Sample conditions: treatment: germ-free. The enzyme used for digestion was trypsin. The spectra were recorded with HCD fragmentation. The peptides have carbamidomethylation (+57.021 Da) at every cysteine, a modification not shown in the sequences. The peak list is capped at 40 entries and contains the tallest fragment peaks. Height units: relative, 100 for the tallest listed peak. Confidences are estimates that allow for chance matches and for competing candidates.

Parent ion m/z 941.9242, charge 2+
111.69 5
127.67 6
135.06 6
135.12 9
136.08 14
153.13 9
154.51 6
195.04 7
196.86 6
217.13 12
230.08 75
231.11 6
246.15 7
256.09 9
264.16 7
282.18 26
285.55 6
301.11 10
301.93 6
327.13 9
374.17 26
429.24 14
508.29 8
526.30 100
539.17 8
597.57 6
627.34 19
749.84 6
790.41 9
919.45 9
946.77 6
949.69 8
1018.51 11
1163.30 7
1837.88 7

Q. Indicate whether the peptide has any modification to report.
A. Yes, specifically a heavy SILAC label on K16.

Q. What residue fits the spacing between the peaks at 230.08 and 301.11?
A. A difference of 71.03 is observed; it matches alanine (A), residue mass 71.04.

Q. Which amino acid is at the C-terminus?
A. Lysine, K.

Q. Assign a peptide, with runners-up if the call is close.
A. {"DNADGTYQVEYTPFEK[Label:13C(6)]": "99%"}

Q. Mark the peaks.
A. 135.12 [y1-H2O+]; 136.08 [immonium Y]; 153.13 [y1+]; 230.08 [b2+]; 264.16 [y2-H2O+]; 282.18 [y2+]; 301.11 [b3+]; 374.17 [internal PFE]; 429.24 [y3+]; 508.29 [y4-H2O+]; 526.30 [y4+]; 627.34 [y5+]; 790.41 [y6+]; 919.45 [y7+]; 1018.51 [y8+]

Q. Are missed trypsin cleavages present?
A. None.

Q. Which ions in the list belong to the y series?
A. y1, y2, y3, y4, y5, y6, y7 and y8.